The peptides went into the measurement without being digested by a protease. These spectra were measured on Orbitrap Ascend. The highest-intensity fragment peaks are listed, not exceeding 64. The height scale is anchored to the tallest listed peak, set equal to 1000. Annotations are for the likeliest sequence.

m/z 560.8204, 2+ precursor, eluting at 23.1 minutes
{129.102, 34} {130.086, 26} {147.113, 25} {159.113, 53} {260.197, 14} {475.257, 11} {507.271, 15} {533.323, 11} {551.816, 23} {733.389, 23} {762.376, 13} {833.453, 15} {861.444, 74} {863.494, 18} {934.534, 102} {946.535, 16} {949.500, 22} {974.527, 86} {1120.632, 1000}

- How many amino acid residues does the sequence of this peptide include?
  11 residues long.

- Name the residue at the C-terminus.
  That is lysine (K).

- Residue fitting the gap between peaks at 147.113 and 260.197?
  For a gap of 113.084, the match is leucine or isoleucine (L/I), with residue mass 113.084.

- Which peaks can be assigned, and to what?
  - y1+ +K, 147.113
- y2+ +L, 260.197
- y8+, 863.494
- y9+ +A, 934.534
- b8+, 762.376
- b9+ +V, 861.444
- b10+ +L, 974.527
- y1-H2O+, 129.102
- y1-NH3+, 130.086
- a2+, 159.113
- a9+, 833.453
- a10+, 946.535
- prec-H2O++, 551.816
- prec+, 1120.632

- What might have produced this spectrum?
  SVASSRSSVLK, probability 99%

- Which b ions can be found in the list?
  b8, b9 and b10.

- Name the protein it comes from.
  Endoribonuclease Dicer (DICER1, Q9UPY3), residues 1625 to 1635.